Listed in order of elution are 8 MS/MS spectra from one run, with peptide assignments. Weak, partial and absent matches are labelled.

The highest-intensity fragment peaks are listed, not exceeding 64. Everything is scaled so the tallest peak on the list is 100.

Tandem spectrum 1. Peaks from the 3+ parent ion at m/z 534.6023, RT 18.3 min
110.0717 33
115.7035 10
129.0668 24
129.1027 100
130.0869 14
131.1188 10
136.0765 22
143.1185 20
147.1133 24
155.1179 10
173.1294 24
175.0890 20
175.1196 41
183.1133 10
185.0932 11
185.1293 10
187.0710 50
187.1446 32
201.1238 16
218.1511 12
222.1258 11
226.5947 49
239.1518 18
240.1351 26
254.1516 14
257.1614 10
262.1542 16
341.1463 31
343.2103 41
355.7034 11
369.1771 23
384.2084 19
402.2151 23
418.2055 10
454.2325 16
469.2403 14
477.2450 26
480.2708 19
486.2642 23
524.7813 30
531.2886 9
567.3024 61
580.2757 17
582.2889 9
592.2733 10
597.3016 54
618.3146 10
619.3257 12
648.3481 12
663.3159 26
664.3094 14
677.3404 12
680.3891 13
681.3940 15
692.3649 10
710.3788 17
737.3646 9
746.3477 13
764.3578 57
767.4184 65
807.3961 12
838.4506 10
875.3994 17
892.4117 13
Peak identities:
- y1 +K, 147.1133
- y2 +A, 218.1511
- y4 +GW[Oxidation], 477.2450
- y5 +D, 592.2733
- y6 +A, 663.3159
- y7 +T, 764.3578
- y8 +Q, 892.4117
- y13++, 737.3646
- b2 +KQ, 257.1614
- b4 +PD, 469.2403
- b5 +Q, 597.3016
- b6 +L, 710.3788
- b7 +Q, 838.4506
- y1-H2O, 129.1027
- y1-NH3, 130.0869
- y2-NH3, 201.1238
- y3-H2O, 402.2151
- y7-H2O, 746.3477
- y8-NH3, 875.3994
- y12-H2O++, 664.3094
- b2-H2O, 239.1518
- b2-NH3, 240.1351
- b5-NH3, 580.2757
- b6-H2O, 692.3649
- int QPD, 341.1463
- int PDQL, 454.2325
- int PDQLQ, 582.2889
Candidates, best first:
1) KQPDQLQTADGW[Oxidation]AK - 0.75
Precursor neutral mass: 1600.785 Da

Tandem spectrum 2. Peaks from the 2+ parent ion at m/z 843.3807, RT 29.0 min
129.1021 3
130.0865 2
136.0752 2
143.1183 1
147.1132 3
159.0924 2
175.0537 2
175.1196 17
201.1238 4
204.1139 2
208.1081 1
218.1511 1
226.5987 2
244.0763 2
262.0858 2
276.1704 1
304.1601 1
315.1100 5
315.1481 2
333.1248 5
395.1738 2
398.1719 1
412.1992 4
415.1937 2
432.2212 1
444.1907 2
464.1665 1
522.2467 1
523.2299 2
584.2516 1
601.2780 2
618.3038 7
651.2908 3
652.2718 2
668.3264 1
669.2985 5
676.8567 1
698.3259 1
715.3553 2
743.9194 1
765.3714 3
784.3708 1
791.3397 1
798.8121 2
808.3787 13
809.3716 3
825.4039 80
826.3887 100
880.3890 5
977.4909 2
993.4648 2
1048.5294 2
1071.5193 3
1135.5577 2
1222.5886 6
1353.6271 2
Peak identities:
- y1 +K, 147.1132
- y9, 977.4909
- y10 +A, 1048.5294
- y11 +S, 1135.5577
- y12 +S, 1222.5886
- y13 +M, 1353.6271
- b1 +[Carbamyl]-M, 175.0537
- b2 +S, 262.0858
- b3 +A, 333.1248
- b4 +M, 464.1665
- y1-H2O, 129.1021
- y1-NH3, 130.0865
- b2-H2O, 244.0763
- b3-H2O, 315.1100
Candidates, best first:
1) [Carbamyl]-MSAMSSASDNASDLKK - 0.40
Precursor neutral mass: 1684.747 Da

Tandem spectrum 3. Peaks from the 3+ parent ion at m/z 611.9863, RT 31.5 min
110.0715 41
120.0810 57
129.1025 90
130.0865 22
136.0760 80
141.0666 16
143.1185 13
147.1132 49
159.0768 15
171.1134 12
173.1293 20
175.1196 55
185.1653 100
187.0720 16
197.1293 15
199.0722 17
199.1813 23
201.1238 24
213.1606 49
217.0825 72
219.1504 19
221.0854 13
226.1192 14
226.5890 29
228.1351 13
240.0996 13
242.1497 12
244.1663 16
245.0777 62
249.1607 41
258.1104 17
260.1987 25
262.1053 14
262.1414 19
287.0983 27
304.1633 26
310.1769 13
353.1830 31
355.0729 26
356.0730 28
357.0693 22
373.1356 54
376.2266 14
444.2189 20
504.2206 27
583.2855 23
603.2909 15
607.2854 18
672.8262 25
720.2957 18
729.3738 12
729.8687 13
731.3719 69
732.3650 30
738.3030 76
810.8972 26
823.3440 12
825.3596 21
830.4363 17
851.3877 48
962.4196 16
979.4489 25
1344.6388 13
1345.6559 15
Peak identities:
- y1 +K, 147.1132
- y2 +D, 262.1414
- y6, 731.3719
- y7 +V, 830.4363
- y12, 1344.6388
- y12++, 672.8262
- y13++ +L, 729.3738
- y14++ +Y, 810.8972
- b2 +IV, 213.1606
- b3 +Y, 376.2266
- y1-H2O, 129.1025
- y1-NH3, 130.0865
- a2, 185.1653
- int GEA-H2O, 240.0996
- int GEA, 258.1104
- immonium Y, 136.0760
Candidates, best first:
1) IVYLGEAEQVPTRDDK with an M+1 precursor - 0.90
Modifications: none
Share of listed intensity explained: 33%
Precursor neutral mass: 1832.937 Da (M+1 peak)

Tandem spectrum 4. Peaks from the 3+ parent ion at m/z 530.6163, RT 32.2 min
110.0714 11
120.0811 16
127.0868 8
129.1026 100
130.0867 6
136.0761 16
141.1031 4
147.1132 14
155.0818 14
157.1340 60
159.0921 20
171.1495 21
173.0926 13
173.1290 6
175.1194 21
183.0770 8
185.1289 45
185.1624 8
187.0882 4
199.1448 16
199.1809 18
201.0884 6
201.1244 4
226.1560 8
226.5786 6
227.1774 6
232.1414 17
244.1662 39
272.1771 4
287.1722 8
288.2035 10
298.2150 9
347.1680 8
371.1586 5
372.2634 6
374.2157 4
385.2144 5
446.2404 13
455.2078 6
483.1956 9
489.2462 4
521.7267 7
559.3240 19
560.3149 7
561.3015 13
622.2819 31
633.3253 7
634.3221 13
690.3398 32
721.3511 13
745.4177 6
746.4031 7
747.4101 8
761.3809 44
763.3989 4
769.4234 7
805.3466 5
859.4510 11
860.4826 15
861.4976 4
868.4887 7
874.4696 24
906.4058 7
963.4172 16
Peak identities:
- y1 +R, 175.1194
- y5, 622.2819
- y6 +V, 721.3511
- b7, 769.4234
- b7++, 385.2144
- b8 +V, 868.4887
Candidates, best first:
1) LKVENANVVGMMQR with an M+1 precursor - 0.65
Precursor neutral mass: 1588.827 Da (M+1 peak)

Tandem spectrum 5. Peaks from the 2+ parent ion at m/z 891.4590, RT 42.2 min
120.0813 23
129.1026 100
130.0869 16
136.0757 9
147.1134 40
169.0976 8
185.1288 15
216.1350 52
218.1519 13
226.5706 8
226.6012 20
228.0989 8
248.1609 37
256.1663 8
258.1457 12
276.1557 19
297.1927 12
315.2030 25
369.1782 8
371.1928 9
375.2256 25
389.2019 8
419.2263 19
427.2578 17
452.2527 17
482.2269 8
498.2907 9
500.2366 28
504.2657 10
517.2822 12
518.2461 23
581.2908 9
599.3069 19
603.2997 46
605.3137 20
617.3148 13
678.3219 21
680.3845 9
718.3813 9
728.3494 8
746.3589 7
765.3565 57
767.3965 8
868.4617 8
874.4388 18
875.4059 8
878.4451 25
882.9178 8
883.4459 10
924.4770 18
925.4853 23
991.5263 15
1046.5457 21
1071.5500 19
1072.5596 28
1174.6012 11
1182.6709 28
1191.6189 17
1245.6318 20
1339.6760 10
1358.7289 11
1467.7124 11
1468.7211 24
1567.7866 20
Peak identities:
- y1 +K, 147.1134
- y2 +T, 248.1609
- y4 +GF, 452.2527
- y10, 924.4770
- y11 +F, 1071.5500
- y15, 1467.7124
- b2 +SK, 216.1350
- b3 +V, 315.2030
- y1-H2O, 129.1026
- y1-NH3, 130.0869
- b3-H2O, 297.1927
- immonium F, 120.0813
Candidates, best first:
1) SKVED[Dehydrated]GIFGTSGGIGFTK - 0.30
2) SKVE[Dehydrated]DGIFGTSGGIGFTK - 0.10
The site of the modification is ambiguous.
Precursor neutral mass: 1780.903 Da

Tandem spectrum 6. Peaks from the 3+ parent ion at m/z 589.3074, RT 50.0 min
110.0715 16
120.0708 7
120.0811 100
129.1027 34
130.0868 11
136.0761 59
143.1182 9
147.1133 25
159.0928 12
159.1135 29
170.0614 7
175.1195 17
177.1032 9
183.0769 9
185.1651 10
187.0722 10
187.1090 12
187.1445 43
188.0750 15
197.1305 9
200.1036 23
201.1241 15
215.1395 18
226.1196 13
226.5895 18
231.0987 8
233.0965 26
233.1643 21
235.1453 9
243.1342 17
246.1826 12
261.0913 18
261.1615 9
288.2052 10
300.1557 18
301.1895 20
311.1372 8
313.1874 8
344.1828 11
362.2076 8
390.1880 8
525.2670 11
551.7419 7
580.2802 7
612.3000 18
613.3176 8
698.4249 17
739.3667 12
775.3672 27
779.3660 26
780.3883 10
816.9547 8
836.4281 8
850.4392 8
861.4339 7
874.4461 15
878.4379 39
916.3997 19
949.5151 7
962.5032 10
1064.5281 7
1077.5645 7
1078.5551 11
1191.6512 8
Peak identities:
- y1 +K, 147.1133
- y4 +GSA, 362.2076
- y5 +Y, 525.2670
- y6 +S, 612.3000
- y7 +Y, 775.3672
- y8 +V, 874.4461
- y14++, 739.3667
- b2 +SV, 187.1090
- y1-H2O, 129.1027
- y1-NH3, 130.0868
- y2-NH3, 201.1241
- a2, 159.1135
- immonium F, 120.0811
- immonium Y, 136.0761
Candidates, best first:
1) SVTNGVSFVVYSYGSAK with an M+1 precursor - 0.80
2) SVTN[Deamidated]GVSFVVYSYGSAK - 0.10
The 1 Da shift has two readings: isotope or deamidation.
Precursor neutral mass: 1764.900 Da (M+1 peak)

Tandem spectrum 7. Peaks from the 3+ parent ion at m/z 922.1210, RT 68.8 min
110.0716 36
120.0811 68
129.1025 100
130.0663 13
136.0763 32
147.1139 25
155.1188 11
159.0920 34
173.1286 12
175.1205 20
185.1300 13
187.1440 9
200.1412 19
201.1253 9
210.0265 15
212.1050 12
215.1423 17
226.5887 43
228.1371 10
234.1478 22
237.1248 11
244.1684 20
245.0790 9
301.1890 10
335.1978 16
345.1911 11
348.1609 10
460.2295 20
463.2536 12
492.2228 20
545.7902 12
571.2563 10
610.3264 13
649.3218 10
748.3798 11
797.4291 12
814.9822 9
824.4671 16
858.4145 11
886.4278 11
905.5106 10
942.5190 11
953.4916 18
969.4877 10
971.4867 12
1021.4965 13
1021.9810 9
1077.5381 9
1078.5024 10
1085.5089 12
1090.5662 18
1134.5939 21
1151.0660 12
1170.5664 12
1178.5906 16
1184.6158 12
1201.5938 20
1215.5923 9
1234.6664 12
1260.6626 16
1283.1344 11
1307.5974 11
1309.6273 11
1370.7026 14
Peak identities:
- y1 +K, 147.1139
- y2 +S, 234.1478
- y3 +T, 335.1978
- y4 +Q, 463.2536
- y5 +F, 610.3264
- y7 +TI, 824.4671
- y8 +E, 953.4916
- y9 +H, 1090.5662
- y9++, 545.7902
- y11 +GL, 1260.6626
- y13++ +FW, 797.4291
- b2 +KA, 200.1412
- b10, 1170.5664
- b18++, 1077.5381
- b19++ +F, 1151.0660
- y1-H2O, 129.1025
- y3-H2O++, 159.0920
- y22-NH3++, 1309.6273
- b3-H2O, 345.1911
- immonium H, 110.0716
- immonium F, 120.0811
- immonium Y, 136.0763
Candidates, best first:
1) KAYTFDTVEDFWGLHETIFQTSK with an M+1 precursor - 0.90
Modifications: none
Share of listed intensity explained: 48%
Protein match: Eukaryotic translation initiation factor isoform 4E (EIF(ISO)4E, O04663)
Residues: 52-74
Precursor neutral mass: 2763.341 Da (M+1 peak)

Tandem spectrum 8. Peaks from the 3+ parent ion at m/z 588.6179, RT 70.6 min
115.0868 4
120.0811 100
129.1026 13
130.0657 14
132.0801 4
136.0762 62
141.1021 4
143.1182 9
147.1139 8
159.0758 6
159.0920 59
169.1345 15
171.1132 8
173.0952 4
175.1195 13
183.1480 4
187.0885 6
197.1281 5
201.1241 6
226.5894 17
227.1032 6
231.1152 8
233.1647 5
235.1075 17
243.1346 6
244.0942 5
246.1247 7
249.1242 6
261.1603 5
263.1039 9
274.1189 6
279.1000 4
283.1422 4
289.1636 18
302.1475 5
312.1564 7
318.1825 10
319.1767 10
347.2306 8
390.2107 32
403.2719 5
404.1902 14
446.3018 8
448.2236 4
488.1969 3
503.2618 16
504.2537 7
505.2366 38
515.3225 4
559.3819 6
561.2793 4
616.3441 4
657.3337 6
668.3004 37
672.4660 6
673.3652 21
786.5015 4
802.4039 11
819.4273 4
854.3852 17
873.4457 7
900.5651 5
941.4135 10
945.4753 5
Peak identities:
- y1 +R, 175.1195
- y3 +GS, 319.1767
- y4 +A, 390.2107
- y5 +D, 505.2366
- y6 +Y, 668.3004
- y7 +W, 854.3852
- y8 +S, 941.4135
- b2 +LG, 171.1132
- b3 +F, 318.1825
- y3-NH3, 302.1475
- a2, 143.1182
- int FI-CO, 233.1647
- int FS, 235.1075
- int IE, 243.1346
- int EN, 244.0942
- int SW-CO, 246.1247
- int FI, 261.1603
- int SW, 274.1189
- int YD, 279.1000
- immonium F, 120.0811
- immonium Y, 136.0762
- immonium W, 159.0920
Candidates, best first:
1) LGFIENFSWYDAGSR with an M+2 precursor - 0.98
Modifications: none
Share of listed intensity explained: 59%
Precursor neutral mass: 1762.832 Da (M+2 peak)

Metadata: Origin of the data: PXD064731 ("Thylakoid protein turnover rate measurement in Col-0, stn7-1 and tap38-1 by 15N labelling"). Material from Arabidopsis thaliana was analysed. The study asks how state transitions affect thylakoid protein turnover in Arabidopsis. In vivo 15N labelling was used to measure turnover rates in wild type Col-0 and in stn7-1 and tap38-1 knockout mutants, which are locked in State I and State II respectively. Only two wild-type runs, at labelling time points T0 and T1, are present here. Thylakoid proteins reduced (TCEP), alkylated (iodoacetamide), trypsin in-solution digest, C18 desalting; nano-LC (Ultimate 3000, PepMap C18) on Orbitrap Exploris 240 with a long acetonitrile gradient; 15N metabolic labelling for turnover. The protein sample was treated with trypsin for digestion. Instrument = Orbitrap Exploris 240; fragmentation = HCD.